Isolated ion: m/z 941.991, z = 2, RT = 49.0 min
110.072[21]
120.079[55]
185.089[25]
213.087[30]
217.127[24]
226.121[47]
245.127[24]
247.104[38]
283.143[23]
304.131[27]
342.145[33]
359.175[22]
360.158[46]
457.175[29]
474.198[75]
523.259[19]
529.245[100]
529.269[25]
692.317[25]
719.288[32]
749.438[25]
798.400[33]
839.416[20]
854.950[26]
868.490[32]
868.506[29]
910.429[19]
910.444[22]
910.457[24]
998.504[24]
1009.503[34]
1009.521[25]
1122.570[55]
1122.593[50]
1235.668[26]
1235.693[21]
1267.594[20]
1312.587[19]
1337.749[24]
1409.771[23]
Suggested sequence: DPFNPFELTNHAVLLVG
Probability correct: 90%
Chemical formula: C88H131N21O25 | Monoisotopic mass: 1881.9625 Da | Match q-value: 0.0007 | Protein's organism: Homo sapiens | Neutral mass: 1881.967 Da | Order taken from the database: D1-P2, P5-H11, V13-L14, V16-G17
Assigned peaks:
110.072[21] = H immonium
120.079[55] = F immonium
185.089[25] = a2
213.087[30] = b2
217.127[24] = ?
226.121[47] = ?
245.127[24] = ?
247.104[38] = ?
283.143[23] = ?
304.131[27] = ?
342.145[33] = b3-H2O
359.175[22] = PFN internal
360.158[46] = b3
457.175[29] = b4-NH3
474.198[75] = b4
523.259[19] = ?
529.245[100] = ?
529.269[25] = ?
692.317[25] = b12 2+
719.288[32] = ?
749.438[25] = ?
798.400[33] = b14 2+
839.416[20] = ?
854.950[26] = b15 2+
868.490[32] = ?
868.506[29] = ?
910.429[19] = ?
910.444[22] = ?
910.457[24] = ?
998.504[24] = ?
1009.503[34] = ?
1009.521[25] = ?
1122.570[55] = ?
1122.593[50] = ?
1235.668[26] = ?
1235.693[21] = ?
1267.594[20] = ?
1312.587[19] = b11
1337.749[24] = ?
1409.771[23] = y13

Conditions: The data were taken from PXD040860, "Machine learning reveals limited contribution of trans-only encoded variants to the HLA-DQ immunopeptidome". The sample under study is from Homo sapiens. HLA-DQ-bound peptides were purified with an HLA-DQ-specific antibody from 16 HLA-homozygous B lymphoblastoid cell lines covering 14 frequent HLA-DQ molecules. The data were used to train and evaluate a peptide presentation predictor and to test whether trans-only HLA-DQ alpha/beta variants contribute to the HLA-DQ immunopeptidome. Each cell line's eluate was fractionated by reversed-phase HPLC, and each fraction was run separately. The peptides were analyzed without enzymatic digestion. Measured on TripleTOF 5600.